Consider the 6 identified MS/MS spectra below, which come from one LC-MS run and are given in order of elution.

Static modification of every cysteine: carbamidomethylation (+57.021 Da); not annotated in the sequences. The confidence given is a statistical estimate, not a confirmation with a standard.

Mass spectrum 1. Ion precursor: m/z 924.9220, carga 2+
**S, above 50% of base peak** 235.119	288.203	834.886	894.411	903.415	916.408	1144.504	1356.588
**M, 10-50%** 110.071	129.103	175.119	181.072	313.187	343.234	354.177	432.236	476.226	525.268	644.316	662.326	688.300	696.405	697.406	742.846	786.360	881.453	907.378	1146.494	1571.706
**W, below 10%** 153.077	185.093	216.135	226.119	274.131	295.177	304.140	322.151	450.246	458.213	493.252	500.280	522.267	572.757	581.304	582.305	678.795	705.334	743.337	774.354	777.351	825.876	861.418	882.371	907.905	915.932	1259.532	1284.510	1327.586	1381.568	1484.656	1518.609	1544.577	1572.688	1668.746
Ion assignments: 1144.504 y10; 834.886 y15++; 288.203 y2; 916.408 prec-NH3++; 1356.588 y12; 313.187 PSK internal; 525.268 PSKPD internal; 786.360 y14++; 476.226 b4-NH3; 1571.706 y14; 181.072 b1; 688.300 b6-NH3; 110.071 H immonium; 175.119 y1; 742.846 y13++; 216.135 SK internal; 153.077 a1; 678.795 y12++; 705.334 b6; 572.757 y10++; 1668.746 y15; 185.093 PS internal; 825.876 y15-H2O++; 774.354 y6; 500.280 y4; 777.351 y14-H2O++; 1259.532 y11; 295.177 PSK-H2O internal; 493.252 b4
Assignment: (carb)-HPSKPDPSGECNPDLR, probability 99%
Intensity explained: 54%
Protein's organism: Homo sapiens

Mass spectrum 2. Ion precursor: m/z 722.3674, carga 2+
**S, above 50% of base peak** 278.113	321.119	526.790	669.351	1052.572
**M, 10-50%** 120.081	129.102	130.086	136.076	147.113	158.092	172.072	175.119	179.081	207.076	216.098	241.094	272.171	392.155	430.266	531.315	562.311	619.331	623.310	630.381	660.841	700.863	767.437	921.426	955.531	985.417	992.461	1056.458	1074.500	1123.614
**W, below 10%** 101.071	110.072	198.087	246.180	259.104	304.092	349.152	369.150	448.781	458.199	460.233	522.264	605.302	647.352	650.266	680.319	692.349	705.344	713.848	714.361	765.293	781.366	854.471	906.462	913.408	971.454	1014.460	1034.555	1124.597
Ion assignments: 321.119 b2; 1052.572 y10; 526.790 y10++; 430.266 y4; 136.076 Y immonium; 207.076 b1; 129.102 y1-H2O; 179.081 a1; 147.113 y1; 392.155 b3; 531.315 y5; 562.311 y11++; 623.310 PTSHVT internal; 130.086 y1-NH3; 1123.614 y11; 619.331 y12++; 767.437 y7; 630.381 y6; 955.531 y9; 522.264 PTSHV internal; 304.092 b2-NH3; 246.180 y2; 854.471 y8; 110.072 H immonium; 1034.555 y10-H2O; 913.408 b8; 1014.460 b9; 713.848 prec-NH3++
Assignment: (carb)-YNAPTSHVTPSVK, probability 99%
Intensity explained: 58%
Protein's organism: Homo sapiens

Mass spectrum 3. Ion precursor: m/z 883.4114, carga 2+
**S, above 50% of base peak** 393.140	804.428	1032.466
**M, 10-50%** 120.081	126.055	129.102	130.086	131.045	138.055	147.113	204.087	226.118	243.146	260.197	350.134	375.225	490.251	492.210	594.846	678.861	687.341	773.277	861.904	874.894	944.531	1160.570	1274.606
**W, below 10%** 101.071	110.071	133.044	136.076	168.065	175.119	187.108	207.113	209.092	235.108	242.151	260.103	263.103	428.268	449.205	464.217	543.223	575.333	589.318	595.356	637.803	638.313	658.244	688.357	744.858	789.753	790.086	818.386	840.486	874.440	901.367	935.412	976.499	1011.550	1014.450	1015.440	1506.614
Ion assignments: 1032.466 y9; 393.140 b3; 260.197 y2; 129.102 y1-H2O; 147.113 y1; 120.081 F immonium; 243.146 NK internal; 874.894 prec-NH3++; 1274.606 y11; 130.086 y1-NH3; 492.210 b4; 375.225 y3; 490.251 y4; 687.341 y12++; 131.045 b1; 1160.570 y10; 263.103 FD internal; 1015.440 y9-NH3; 1506.614 b13; 260.103 b2-H2O; 1014.450 y9-H2O; 935.412 y8; 589.318 y5; 235.108 FD-CO internal; 637.803 y11++; 543.223 PGCEV internal; 818.386 y14++; 744.858 y13++; 464.217 a4; 133.044 C(cam) immonium
Assignment: (carb)-SFDVNKPGCEVDDLK, probability 99%
Intensity explained: 58%

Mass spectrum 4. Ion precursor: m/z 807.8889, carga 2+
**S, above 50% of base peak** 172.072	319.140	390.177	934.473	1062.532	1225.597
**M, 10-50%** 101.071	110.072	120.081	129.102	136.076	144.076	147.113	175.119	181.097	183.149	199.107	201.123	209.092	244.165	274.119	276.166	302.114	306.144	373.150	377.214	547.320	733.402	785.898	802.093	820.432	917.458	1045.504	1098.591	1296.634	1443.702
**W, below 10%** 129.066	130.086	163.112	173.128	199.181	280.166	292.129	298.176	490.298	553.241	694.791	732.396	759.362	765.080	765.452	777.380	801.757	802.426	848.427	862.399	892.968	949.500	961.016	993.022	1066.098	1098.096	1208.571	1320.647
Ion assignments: 319.140 b2; 172.072 b1; 390.177 b3; 934.473 y8; 1062.532 y9; 1225.597 y10; 136.076 Y immonium; 547.320 y5; 120.081 F immonium; 377.214 y3; 820.432 y7; 733.402 y6; 144.076 a1; 175.119 y1; 1296.634 y11; 1443.702 y12; 274.119 SW internal; 1045.504 y9-NH3; 101.071 Q immonium; 373.150 b3-NH3; 302.114 b2-NH3; 276.166 y2; 1208.571 y10-NH3; 292.129 YQ internal; 802.426 y7-H2O; 490.298 y4; 553.241 b4
Assignment: (carb)-QFAYQNSWGLTTR, probability 99%
Intensity explained: 69%
Protein's organism: Homo sapiens

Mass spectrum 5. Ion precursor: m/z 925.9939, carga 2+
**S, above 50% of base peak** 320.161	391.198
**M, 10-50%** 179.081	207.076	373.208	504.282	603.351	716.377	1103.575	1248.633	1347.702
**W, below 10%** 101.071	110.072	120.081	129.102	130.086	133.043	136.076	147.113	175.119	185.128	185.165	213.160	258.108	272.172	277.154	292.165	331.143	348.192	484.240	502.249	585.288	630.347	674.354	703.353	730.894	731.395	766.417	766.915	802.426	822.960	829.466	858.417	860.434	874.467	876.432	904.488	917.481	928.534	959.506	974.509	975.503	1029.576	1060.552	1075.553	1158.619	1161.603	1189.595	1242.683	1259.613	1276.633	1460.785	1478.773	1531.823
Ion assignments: 391.198 b3; 320.161 b2; 504.282 b4; 207.076 b1; 1248.633 y11; 1347.702 y12; 373.208 y3; 603.351 b5; 179.081 a1; 1161.603 y10; 731.395 y6; 1060.552 y9; 860.434 y7; 1460.785 y13; 959.506 y8; 129.102 y1-H2O; 147.113 y1; 136.076 Y immonium; 766.915 y14++ iso1; 766.417 y14++; 1531.823 y14; 484.240 y4-H2O; 502.249 y4; 185.128 IA internal; 674.354 y12++; 630.347 y5; 822.960 y15++; 730.894 y13++; 130.086 y1-NH3; 292.165 a2; 917.481 prec-NH3++; 874.467 b8-H2O; 1478.773 b13; 185.165 IV-CO internal; 213.160 IV internal
Assignment: (carb)-YIAIVSTTVETKEPEK, probability 99%
Intensity explained: 75%
Protein's organism: Homo sapiens

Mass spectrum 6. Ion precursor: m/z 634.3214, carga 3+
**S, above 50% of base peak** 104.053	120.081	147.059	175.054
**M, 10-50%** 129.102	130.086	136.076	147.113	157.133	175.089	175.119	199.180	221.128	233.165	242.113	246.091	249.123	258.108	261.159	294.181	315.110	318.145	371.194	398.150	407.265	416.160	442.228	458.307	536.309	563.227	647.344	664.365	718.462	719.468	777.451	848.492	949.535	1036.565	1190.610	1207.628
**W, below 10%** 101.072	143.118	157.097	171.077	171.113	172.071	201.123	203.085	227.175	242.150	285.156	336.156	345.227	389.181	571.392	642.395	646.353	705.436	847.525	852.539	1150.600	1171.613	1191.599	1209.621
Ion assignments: 175.054 b1; 104.053 M immonium; 120.081 F immonium; 147.059 a1; 848.492 y7; 777.451 y6; 246.091 b2; 664.365 y5; 1207.628 y11; 233.165 FI-CO internal; 416.160 b4-H2O; 949.535 y8; 147.113 y1; 129.102 y1-H2O; 294.181 y2; 318.145 STF-H2O internal; 536.309 y4; 563.227 b5-H2O; 221.128 TF-CO internal; 249.123 TF internal; 647.344 y5-NH3; 1036.565 y9; 407.265 y3; 371.194 IQE internal; 1190.610 y11-NH3; 315.110 b3-H2O; 130.086 y1-NH3; 258.108 QE internal; 261.159 FI internal; 442.228 AIQE internal; 336.156 STF internal; 171.113 IG internal; 646.353 y5-H2O; 101.072 Q immonium; 172.071 GN internal; 242.150 IQ internal; 1150.600 y10; 285.156 IGN internal; 143.118 IG-CO internal
Assignment: (carb)-MASTFIGNSTAIQELFK, probability 99%
Intensity explained: 78%
Protein's organism: Homo sapiens

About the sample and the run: Species of origin: Homo sapiens. Digestion of the proteins employed trypsin. The fragmentation method was HCD.